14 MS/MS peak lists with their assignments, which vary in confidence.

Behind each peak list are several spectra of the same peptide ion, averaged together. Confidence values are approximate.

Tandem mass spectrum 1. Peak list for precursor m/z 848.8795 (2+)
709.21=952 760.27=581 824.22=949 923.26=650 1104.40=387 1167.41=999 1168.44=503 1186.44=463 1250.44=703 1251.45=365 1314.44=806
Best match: AVLVM[Oxidation]DEVDGM[Oxidation]SAGDR (highly likely, 90%)
Identified fragments:
709.21=952 [y7] 760.27=581 [?] 824.22=949 [y8] 923.26=650 [y9] 1104.40=387 [?] 1167.41=999 [y11] 1168.44=503 [y11 iso1] 1186.44=463 [?] 1250.44=703 [?] 1251.45=365 [?] 1314.44=806 [y12]

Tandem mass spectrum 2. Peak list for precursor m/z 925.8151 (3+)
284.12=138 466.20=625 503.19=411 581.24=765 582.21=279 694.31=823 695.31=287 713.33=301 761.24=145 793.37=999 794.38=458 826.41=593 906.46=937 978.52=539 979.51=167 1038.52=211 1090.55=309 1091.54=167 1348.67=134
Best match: AM[Oxidation]GLNPIIVLEMEEELAIVLDQYR (highly likely, 90%)
Identified fragments:
284.12=138 [?] 466.20=625 [y3] 503.19=411 [b5] 581.24=765 [y4] 582.21=279 [?] 694.31=823 [y5] 695.31=287 [?] 713.33=301 [b7] 761.24=145 [?] 793.37=999 [y6] 794.38=458 [y6 iso1] 826.41=593 [b8] 906.46=937 [y7] 978.52=539 [?] 979.51=167 [?] 1038.52=211 [b10] 1090.55=309 [y9] 1091.54=167 [y9 iso1] 1348.67=134 [y11]

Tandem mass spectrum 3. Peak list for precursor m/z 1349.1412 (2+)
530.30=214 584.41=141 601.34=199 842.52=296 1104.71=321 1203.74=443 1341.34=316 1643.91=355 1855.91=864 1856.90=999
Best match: AEEAQAELPDSTHDVQQLIDNFAR (about even, 60%)
Identified fragments:
530.30=214 [?] 584.41=141 [?] 601.34=199 [?] 842.52=296 [b8] 1104.71=321 [y9] 1203.74=443 [y10] 1341.34=316 [?] 1643.91=355 [y14] 1855.91=864 [y16] 1856.90=999 [y16 iso1]

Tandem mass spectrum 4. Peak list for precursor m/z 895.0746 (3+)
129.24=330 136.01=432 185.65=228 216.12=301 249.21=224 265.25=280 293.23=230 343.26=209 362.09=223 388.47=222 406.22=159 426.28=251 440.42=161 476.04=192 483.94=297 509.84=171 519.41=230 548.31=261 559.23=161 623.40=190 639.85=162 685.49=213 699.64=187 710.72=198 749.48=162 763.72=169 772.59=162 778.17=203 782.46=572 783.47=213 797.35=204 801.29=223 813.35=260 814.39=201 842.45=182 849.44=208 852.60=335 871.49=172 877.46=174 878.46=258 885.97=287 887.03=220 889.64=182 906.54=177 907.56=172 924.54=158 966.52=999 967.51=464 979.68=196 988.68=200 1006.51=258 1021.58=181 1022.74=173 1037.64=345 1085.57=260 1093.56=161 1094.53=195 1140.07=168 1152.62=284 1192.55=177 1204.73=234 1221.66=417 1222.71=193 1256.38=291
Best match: EFEFRPTVSQYM[Oxidation]DAPSPHGETNK (almost certain, 99%)
Identified fragments:
129.24=330 [y1-H2O] 136.01=432 [Imm-Y] 185.65=228 [?] 216.12=301 [?] 249.21=224 [a2] 265.25=280 [?] 293.23=230 [?] 343.26=209 [y6(2+)] 362.09=223 [?] 388.47=222 [?] 406.22=159 [b3] 426.28=251 [?] 440.42=161 [?] 476.04=192 [?] 483.94=297 [y9(2+)] 509.84=171 [?] 519.41=230 [y10(2+)] 548.31=261 [y5] 559.23=161 [?] 623.40=190 [?] 639.85=162 [?] 685.49=213 [y6] 699.64=187 [?] 710.72=198 [?] 749.48=162 [?] 763.72=169 [?] 772.59=162 [?] 778.17=203 [?] 782.46=572 [y7] 783.47=213 [y7 iso1] 797.35=204 [?] 801.29=223 [?] 813.35=260 [?] 814.39=201 [?] 842.45=182 [?] 849.44=208 [?] 852.60=335 [?] 871.49=172 [?] 877.46=174 [?] 878.46=258 [?] 885.97=287 [?] 887.03=220 [?] 889.64=182 [?] 906.54=177 [?] 907.56=172 [?] 924.54=158 [?] 966.52=999 [y9] 967.51=464 [y9 iso1] 979.68=196 [?] 988.68=200 [?] 1006.51=258 [b8] 1021.58=181 [?] 1022.74=173 [?] 1037.64=345 [y10] 1085.57=260 [?] 1093.56=161 [b9] 1094.53=195 [?] 1140.07=168 [?] 1152.62=284 [y11] 1192.55=177 [?] 1204.73=234 [?] 1221.66=417 [b10] 1222.71=193 [b10 iso1] 1256.38=291 [?]

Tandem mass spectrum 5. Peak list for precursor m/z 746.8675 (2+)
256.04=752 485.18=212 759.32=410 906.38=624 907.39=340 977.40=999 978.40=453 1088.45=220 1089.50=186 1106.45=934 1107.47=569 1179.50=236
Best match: DASIEAFNKPGSEK (highly likely, 90%)
Identified fragments:
256.04=752 [b3-H2O] 485.18=212 [?] 759.32=410 [y7] 906.38=624 [y8] 907.39=340 [y8 iso1] 977.40=999 [y9] 978.40=453 [y9 iso1] 1088.45=220 [y10-H2O] 1089.50=186 [y10-H2O iso1] 1106.45=934 [y10] 1107.47=569 [y10 iso1] 1179.50=236 [?]

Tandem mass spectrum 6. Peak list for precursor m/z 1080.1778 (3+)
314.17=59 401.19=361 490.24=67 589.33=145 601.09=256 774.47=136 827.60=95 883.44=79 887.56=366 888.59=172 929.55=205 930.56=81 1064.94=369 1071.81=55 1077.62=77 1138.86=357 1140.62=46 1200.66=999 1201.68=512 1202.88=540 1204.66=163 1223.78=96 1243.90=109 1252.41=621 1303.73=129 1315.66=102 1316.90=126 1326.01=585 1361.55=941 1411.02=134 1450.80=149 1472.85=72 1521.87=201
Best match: DSDTVAFVQFPQRFEGVDPTDLYANHNR (highly likely, 90%)
Identified fragments:
314.17=59 [?] 401.19=361 [b4-H2O] 490.24=67 [a5] 589.33=145 [b6] 601.09=256 [y10(2+)] 774.47=136 [y6] 827.60=95 [?] 883.44=79 [?] 887.56=366 [y7] 888.59=172 [y7 iso1] 929.55=205 [?] 930.56=81 [?] 1064.94=369 [y18(2+)] 1071.81=55 [?] 1077.62=77 [?] 1138.86=357 [y19(2+)] 1140.62=46 [?] 1200.66=999 [y10] 1201.68=512 [y10 iso1] 1202.88=540 [y20(2+)] 1204.66=163 [?] 1223.78=96 [?] 1243.90=109 [y21-NH3(2+)] 1252.41=621 [y21(2+)] 1303.73=129 [?] 1315.66=102 [y11] 1316.90=126 [y22-H2O(2+)] 1326.01=585 [y22(2+)] 1361.55=941 [y23(2+)] 1411.02=134 [y24(2+)] 1450.80=149 [?] 1472.85=72 [?] 1521.87=201 [?]

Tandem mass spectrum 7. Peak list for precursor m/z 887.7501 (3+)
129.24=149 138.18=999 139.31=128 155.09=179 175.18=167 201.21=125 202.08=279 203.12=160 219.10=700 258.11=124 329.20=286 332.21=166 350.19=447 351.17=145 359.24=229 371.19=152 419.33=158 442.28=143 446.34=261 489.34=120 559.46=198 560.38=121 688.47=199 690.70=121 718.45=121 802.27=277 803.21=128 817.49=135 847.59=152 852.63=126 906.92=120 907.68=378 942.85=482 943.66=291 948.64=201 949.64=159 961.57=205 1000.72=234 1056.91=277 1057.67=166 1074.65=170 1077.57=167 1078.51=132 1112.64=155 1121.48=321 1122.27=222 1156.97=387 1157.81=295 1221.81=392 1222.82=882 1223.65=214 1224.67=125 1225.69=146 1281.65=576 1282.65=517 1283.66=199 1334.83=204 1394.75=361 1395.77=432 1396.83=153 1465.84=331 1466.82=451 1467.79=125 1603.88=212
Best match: AM[Oxidation]MAELDAPLHALGFEMEELSPSR (highly likely, 95%)
Identified fragments:
129.24=149 [?] 138.18=999 [?] 139.31=128 [?] 155.09=179 [?] 175.18=167 [y1] 201.21=125 [b2-H2O] 202.08=279 [?] 203.12=160 [?] 219.10=700 [b2] 258.11=124 [?] 329.20=286 [?] 332.21=166 [b3-H2O] 350.19=447 [b3] 351.17=145 [b3 iso1] 359.24=229 [y3] 371.19=152 [?] 419.33=158 [?] 442.28=143 [?] 446.34=261 [y4] 489.34=120 [?] 559.46=198 [y5] 560.38=121 [?] 688.47=199 [y6] 690.70=121 [?] 718.45=121 [?] 802.27=277 [y14(2+)] 803.21=128 [?] 817.49=135 [y7] 847.59=152 [?] 852.63=126 [?] 906.92=120 [y16(2+)] 907.68=378 [?] 942.85=482 [y17(2+)] 943.66=291 [?] 948.64=201 [y8] 949.64=159 [?] 961.57=205 [?] 1000.72=234 [?] 1056.91=277 [y19(2+)] 1057.67=166 [?] 1074.65=170 [?] 1077.57=167 [y9] 1078.51=132 [y9 iso1] 1112.64=155 [?] 1121.48=321 [y20(2+)] 1122.27=222 [?] 1156.97=387 [y21(2+)] 1157.81=295 [?] 1221.81=392 [y22(2+)] 1222.82=882 [?] 1223.65=214 [?] 1224.67=125 [?] 1225.69=146 [?] 1281.65=576 [y11] 1282.65=517 [y11 iso1] 1283.66=199 [?] 1334.83=204 [?] 1394.75=361 [y12] 1395.77=432 [?] 1396.83=153 [?] 1465.84=331 [y13] 1466.82=451 [?] 1467.79=125 [?] 1603.88=212 [?]

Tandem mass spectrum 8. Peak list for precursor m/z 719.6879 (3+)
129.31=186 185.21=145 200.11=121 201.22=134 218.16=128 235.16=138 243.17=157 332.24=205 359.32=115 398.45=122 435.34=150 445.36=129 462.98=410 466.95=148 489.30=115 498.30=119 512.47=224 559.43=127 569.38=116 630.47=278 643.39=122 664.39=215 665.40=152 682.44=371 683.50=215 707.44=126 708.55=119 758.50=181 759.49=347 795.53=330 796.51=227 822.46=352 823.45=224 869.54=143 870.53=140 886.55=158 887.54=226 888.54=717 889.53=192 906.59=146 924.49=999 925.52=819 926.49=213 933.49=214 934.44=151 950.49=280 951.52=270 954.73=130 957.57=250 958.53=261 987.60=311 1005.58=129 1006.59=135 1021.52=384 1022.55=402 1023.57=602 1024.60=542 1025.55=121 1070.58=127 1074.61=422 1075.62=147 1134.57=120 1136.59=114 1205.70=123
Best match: AGHTDSILEVLAQDDM[Oxidation]LNAK (almost certain, 99%)
Identified fragments:
129.31=186 [?] 185.21=145 [?] 200.11=121 [?] 201.22=134 [y2-NH3] 218.16=128 [y2] 235.16=138 [?] 243.17=157 [?] 332.24=205 [y3] 359.32=115 [?] 398.45=122 [b8(2+)] 435.34=150 [?] 445.36=129 [y4] 462.98=410 [b9(2+)] 466.95=148 [?] 489.30=115 [?] 498.30=119 [?] 512.47=224 [b10(2+)] 559.43=127 [?] 569.38=116 [?] 630.47=278 [?] 643.39=122 [?] 664.39=215 [b7-H2O] 665.40=152 [?] 682.44=371 [?] 683.50=215 [?] 707.44=126 [y6] 708.55=119 [?] 758.50=181 [?] 759.49=347 [?] 795.53=330 [?] 796.51=227 [?] 822.46=352 [y7] 823.45=224 [y7 iso1] 869.54=143 [?] 870.53=140 [?] 886.55=158 [?] 887.54=226 [?] 888.54=717 [?] 889.53=192 [?] 906.59=146 [?] 924.49=999 [b9] 925.52=819 [?] 926.49=213 [?] 933.49=214 [y8-NH3] 934.44=151 [y8-NH3 iso1] 950.49=280 [y8] 951.52=270 [?] 954.73=130 [?] 957.57=250 [?] 958.53=261 [?] 987.60=311 [?] 1005.58=129 [b10-H2O] 1006.59=135 [?] 1021.52=384 [y9] 1022.55=402 [?] 1023.57=602 [b10] 1024.60=542 [?] 1025.55=121 [?] 1070.58=127 [?] 1074.61=422 [?] 1075.62=147 [?] 1134.57=120 [y10] 1136.59=114 [b11] 1205.70=123 [?]

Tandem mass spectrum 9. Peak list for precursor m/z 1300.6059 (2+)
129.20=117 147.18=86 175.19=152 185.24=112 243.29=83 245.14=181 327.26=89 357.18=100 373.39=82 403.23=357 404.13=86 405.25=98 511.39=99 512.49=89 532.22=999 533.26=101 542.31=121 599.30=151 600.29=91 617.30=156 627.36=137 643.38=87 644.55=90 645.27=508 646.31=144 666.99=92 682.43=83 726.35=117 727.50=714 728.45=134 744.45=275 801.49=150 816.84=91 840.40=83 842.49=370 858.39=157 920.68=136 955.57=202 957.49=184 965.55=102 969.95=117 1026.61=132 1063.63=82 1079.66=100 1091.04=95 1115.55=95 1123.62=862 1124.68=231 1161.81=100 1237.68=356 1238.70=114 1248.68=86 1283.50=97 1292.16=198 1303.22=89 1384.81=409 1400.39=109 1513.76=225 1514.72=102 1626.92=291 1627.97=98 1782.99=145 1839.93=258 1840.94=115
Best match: C[Carbamidomethyl]SGDEIVGGVLEFNPAIDGQHTER (almost certain, 99%)
Identified fragments:
129.20=117 [?] 147.18=86 [?] 175.19=152 [y1] 185.24=112 [?] 243.29=83 [?] 245.14=181 [?] 327.26=89 [?] 357.18=100 [?] 373.39=82 [?] 403.23=357 [?] 404.13=86 [?] 405.25=98 [y3] 511.39=99 [?] 512.49=89 [?] 532.22=999 [?] 533.26=101 [?] 542.31=121 [y4] 599.30=151 [?] 600.29=91 [?] 617.30=156 [?] 627.36=137 [?] 643.38=87 [?] 644.55=90 [?] 645.27=508 [?] 646.31=144 [?] 666.99=92 [?] 682.43=83 [?] 726.35=117 [?] 727.50=714 [y6] 728.45=134 [y6 iso1] 744.45=275 [?] 801.49=150 [?] 816.84=91 [?] 840.40=83 [?] 842.49=370 [y7] 858.39=157 [b9-NH3] 920.68=136 [y17(2+)] 955.57=202 [y8] 957.49=184 [b10-NH3] 965.55=102 [?] 969.95=117 [?] 1026.61=132 [y9] 1063.63=82 [?] 1079.66=100 [?] 1091.04=95 [?] 1115.55=95 [?] 1123.62=862 [y10] 1124.68=231 [y10 iso1] 1161.81=100 [?] 1237.68=356 [y11] 1238.70=114 [y11 iso1] 1248.68=86 [?] 1283.50=97 [?] 1292.16=198 [?] 1303.22=89 [?] 1384.81=409 [y12] 1400.39=109 [?] 1513.76=225 [y13] 1514.72=102 [y13 iso1] 1626.92=291 [y14] 1627.97=98 [y14 iso1] 1782.99=145 [y16] 1839.93=258 [y17] 1840.94=115 [y17 iso1]

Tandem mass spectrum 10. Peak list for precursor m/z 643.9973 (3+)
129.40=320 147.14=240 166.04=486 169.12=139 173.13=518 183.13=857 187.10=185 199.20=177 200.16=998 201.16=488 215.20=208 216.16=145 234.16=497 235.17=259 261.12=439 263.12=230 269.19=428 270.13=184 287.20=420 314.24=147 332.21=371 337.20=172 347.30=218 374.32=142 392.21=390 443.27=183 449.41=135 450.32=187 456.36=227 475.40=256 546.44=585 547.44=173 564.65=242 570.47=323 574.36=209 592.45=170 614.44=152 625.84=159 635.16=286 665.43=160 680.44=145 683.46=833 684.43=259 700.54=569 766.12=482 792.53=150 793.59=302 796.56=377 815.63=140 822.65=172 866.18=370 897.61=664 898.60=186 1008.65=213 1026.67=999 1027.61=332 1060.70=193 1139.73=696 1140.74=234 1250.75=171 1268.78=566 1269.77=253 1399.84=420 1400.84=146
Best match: AQSLMMEIETLHAQISK (almost certain, 99%)
Identified fragments:
129.40=320 [?] 147.14=240 [y1] 166.04=486 [?] 169.12=139 [?] 173.13=518 [?] 183.13=857 [b2-NH3] 187.10=185 [?] 199.20=177 [?] 200.16=998 [b2] 201.16=488 [?] 215.20=208 [?] 216.16=145 [?] 234.16=497 [y2] 235.17=259 [?] 261.12=439 [?] 263.12=230 [?] 269.19=428 [b3-H2O] 270.13=184 [?] 287.20=420 [b3] 314.24=147 [?] 332.21=371 [?] 337.20=172 [?] 347.30=218 [y3] 374.32=142 [?] 392.21=390 [?] 443.27=183 [?] 449.41=135 [y8(2+)] 450.32=187 [?] 456.36=227 [?] 475.40=256 [y4] 546.44=585 [y5] 547.44=173 [y5 iso1] 564.65=242 [?] 570.47=323 [y10(2+)] 574.36=209 [?] 592.45=170 [?] 614.44=152 [?] 625.84=159 [?] 635.16=286 [y11(2+)] 665.43=160 [y6-H2O] 680.44=145 [?] 683.46=833 [y6] 684.43=259 [y6 iso1] 700.54=569 [y12(2+)] 766.12=482 [y13(2+)] 792.53=150 [b14(2+)] 793.59=302 [?] 796.56=377 [y7] 815.63=140 [?] 822.65=172 [y14(2+)] 866.18=370 [y15(2+)] 897.61=664 [y8] 898.60=186 [y8 iso1] 1008.65=213 [y9-H2O] 1026.67=999 [y9] 1027.61=332 [y9 iso1] 1060.70=193 [?] 1139.73=696 [y10] 1140.74=234 [y10 iso1] 1250.75=171 [y11-H2O] 1268.78=566 [y11] 1269.77=253 [y11 iso1] 1399.84=420 [y12] 1400.84=146 [y12 iso1]

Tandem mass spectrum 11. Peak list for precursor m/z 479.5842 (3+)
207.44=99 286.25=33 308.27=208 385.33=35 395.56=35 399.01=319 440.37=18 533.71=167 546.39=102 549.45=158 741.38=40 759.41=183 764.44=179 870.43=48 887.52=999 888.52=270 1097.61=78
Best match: ELPPIPEDDQRK (highly likely, 90%)
Identified fragments:
207.44=99 [y3-H2O(2+)] 286.25=33 [y2-NH3] 308.27=208 [?] 385.33=35 [?] 395.56=35 [y6(2+)] 399.01=319 [y10(3+)] 440.37=18 [?] 533.71=167 [?] 546.39=102 [y4] 549.45=158 [y9(2+)] 741.38=40 [?] 759.41=183 [?] 764.44=179 [?] 870.43=48 [y7-NH3] 887.52=999 [y7] 888.52=270 [y7 iso1] 1097.61=78 [y9]

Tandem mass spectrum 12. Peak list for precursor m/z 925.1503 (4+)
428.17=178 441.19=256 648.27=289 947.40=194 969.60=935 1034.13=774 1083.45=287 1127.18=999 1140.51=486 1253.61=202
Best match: ATGATM[Oxidation]VSTFADM[Oxidation]EGEETFDSSFLGHADEVVEER (about even, 60%)
Identified fragments:
428.17=178 [?] 441.19=256 [?] 648.27=289 [b7] 947.40=194 [?] 969.60=935 [y17(2+)] 1034.13=774 [y18(2+)] 1083.45=287 [y9] 1127.18=999 [y20(2+)] 1140.51=486 [y10] 1253.61=202 [y11]

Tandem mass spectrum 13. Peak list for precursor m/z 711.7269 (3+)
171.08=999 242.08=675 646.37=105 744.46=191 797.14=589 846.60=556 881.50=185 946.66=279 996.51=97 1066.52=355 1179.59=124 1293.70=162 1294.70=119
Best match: AVAAEVEGLNIANHVSQLIGK (highly likely, 90%)
Identified fragments:
171.08=999 [b2] 242.08=675 [b3] 646.37=105 [?] 744.46=191 [y7] 797.14=589 [y15(2+)] 846.60=556 [y16(2+)] 881.50=185 [y8] 946.66=279 [y18(2+)] 996.51=97 [?] 1066.52=355 [y10] 1179.59=124 [y11] 1293.70=162 [y12] 1294.70=119 [y12 iso1]

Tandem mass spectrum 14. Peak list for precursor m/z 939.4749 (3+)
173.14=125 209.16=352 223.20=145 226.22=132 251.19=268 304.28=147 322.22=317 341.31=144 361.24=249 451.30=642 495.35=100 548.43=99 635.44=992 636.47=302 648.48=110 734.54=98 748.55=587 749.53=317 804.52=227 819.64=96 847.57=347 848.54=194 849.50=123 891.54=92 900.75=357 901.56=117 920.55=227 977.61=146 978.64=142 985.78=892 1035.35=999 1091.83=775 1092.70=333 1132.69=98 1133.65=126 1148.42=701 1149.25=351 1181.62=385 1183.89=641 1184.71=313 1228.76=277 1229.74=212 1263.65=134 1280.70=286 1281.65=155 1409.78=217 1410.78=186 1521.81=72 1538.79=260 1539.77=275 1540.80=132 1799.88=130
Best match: AELHALIVGINFEEVDFDRTDAVDK (almost certain, 99%)
Identified fragments:
173.14=125 [a2] 209.16=352 [?] 223.20=145 [?] 226.22=132 [b4(2+)] 251.19=268 [?] 304.28=147 [?] 322.22=317 [?] 341.31=144 [?] 361.24=249 [y3] 451.30=642 [b4] 495.35=100 [?] 548.43=99 [?] 635.44=992 [b6] 636.47=302 [b6 iso1] 648.48=110 [y6] 734.54=98 [?] 748.55=587 [b7] 749.53=317 [b7 iso1] 804.52=227 [y7] 819.64=96 [a8 or b22(3+)] 847.57=347 [b8] 848.54=194 [b8 iso1] 849.50=123 [?] 891.54=92 [?] 900.75=357 [y15(2+)] 901.56=117 [?] 920.55=227 [?] 977.61=146 [?] 978.64=142 [?] 985.78=892 [y17(2+)] 1035.35=999 [y18(2+)] 1091.83=775 [y19(2+)] 1092.70=333 [?] 1132.69=98 [?] 1133.65=126 [?] 1148.42=701 [y20(2+)] 1149.25=351 [?] 1181.62=385 [y10] 1183.89=641 [y21(2+)] 1184.71=313 [?] 1228.76=277 [b22(2+)] 1229.74=212 [?] 1263.65=134 [y11-NH3] 1280.70=286 [y11] 1281.65=155 [y11 iso1] 1409.78=217 [y12] 1410.78=186 [y12 iso1] 1521.81=72 [y13-NH3] 1538.79=260 [y13] 1539.77=275 [y13 iso1] 1540.80=132 [?] 1799.88=130 [y15]

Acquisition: The sample is from Zea mays. Method used for fragmentation: HCD. The fragment scans are low resolution (about ±0.5 m/z).